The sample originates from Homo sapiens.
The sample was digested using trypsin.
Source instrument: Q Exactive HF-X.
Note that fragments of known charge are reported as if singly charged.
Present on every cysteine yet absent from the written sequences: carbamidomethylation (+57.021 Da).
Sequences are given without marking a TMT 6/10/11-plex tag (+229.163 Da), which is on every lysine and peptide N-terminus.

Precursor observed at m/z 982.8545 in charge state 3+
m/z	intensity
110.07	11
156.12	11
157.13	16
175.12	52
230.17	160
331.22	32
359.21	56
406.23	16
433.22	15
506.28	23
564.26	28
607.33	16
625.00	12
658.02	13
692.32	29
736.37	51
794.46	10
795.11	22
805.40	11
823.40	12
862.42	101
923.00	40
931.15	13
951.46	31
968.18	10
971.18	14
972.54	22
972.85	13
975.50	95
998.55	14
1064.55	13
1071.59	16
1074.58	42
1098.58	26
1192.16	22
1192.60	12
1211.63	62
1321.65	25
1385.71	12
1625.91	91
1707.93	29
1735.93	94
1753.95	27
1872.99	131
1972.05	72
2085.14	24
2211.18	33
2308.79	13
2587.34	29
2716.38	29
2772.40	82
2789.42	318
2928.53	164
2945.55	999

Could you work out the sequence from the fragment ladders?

Precursor (3+) at m/z 982.8545: neutral mass 2945.542 Da.

y series (read from the C-terminus; start 19.018, water plus a proton):
y1 175.12: +156.10 = R
y ion 433.22: +258.10 = perhaps E + E
y ion 564.26: +131.04 = M
y ion 692.32: +128.06 = Q
y ion 805.40: +113.08 = L/I
y ion 862.42: +57.02 = G
y ion 975.50: +113.08 = L/I
y ion 1074.58: +99.08 = V
y ion 1211.63: +137.05 = H
y ion 1625.91: +414.28 = a gap (could be G + K(+229.16), in either order)
y ion 2211.18: +585.27 = an open gap
From: last y ion; to: whole peptide (MH+); difference: 735.37 = an open gap

b series | from N-terminus | start H+ (1.007):
b1 359.21: +358.20 = E with the terminal +229.16
b2 506.28: +147.07 = F
b3 607.33: +101.05 = T
b4 736.37: +129.04 = E
b5 823.40: +87.03 = S
b6 951.46: +128.06 = Q
b7 1064.55: +113.09 = L/I
b8 1192.60: +128.05 = Q
b9 1321.65: +129.05 = E
b11 1735.93: +414.28 = a gap (could be G + K(+229.16), in either order)
b12 1872.99: +137.06 = H
b13 1972.05: +99.06 = V
b14 2085.14: +113.09 = L/I

Partial sequence: EFTESQLQE[414.28 Da]HVLGLQM[258.10 Da]R. Read L as L or I.

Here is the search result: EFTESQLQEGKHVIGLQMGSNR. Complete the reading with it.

GK[+229.1629] accounts for the 414.28 gap (calc. 414.279).
GSN accounts for the 258.10 gap (calc. 258.096).
Total: 2945.543 Da calculated, 2945.542 Da from the precursor.

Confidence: high, 99%
Fragment ions: 230.17 cleaved tag; 1872.99 b12+; 862.42 y8+; 975.50 y9+; 1735.93 b11+; 1625.91 y13+; 1972.05 b13+; 1211.63 y11+; 359.21 b1+; 175.12 y1+; 736.37 b4+; 1074.58 y10+; 2211.18 y18+; 331.22 a1+; 951.46 b6+; 1707.93 a11+; 692.32 y6+; 564.26 y5+; 1321.65 b9+; 2085.14 b14+; 506.28 b2+; 1192.16 b17++; 1071.59 b15++; 607.33 b3+; 433.22 y4+; 998.55 y16++; 1064.55 b7+; 1192.60 b8+; 823.40 b5+; 805.40 y7+; 110.07 immonium H